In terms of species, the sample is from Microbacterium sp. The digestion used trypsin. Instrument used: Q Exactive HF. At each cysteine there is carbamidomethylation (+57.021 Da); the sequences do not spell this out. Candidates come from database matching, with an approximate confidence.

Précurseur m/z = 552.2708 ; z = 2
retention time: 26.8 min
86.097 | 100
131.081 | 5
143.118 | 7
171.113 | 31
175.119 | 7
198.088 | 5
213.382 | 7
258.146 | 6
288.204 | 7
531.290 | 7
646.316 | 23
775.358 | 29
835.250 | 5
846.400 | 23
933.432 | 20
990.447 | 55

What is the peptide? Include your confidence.
IGSAEDNELR [99%]

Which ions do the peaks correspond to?
Imm-L/I at 86.097, y9 at 990.447, b2 at 171.113, y6 at 775.358, y5 at 646.316, y7 at 846.400, y8 at 933.432, y4 at 531.290, y2 at 288.204, a2 at 143.118, y1 at 175.119, b3 at 258.146

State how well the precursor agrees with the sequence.
The calculated value is m/z 552.2700, and the resulting error is +1.4 ppm.

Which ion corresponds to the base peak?
m/z 86.097 is Imm-L/I: the immonium ion of leucine or isoleucine.

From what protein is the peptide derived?
FHA domain-containing protein (PWF71_14210, A0AAJ5VA24, Microbacterium maritypicum), residues 50 to 59; the same sequence is also encoded elsewhere (other genes: 2).

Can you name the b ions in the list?
b2 and b3.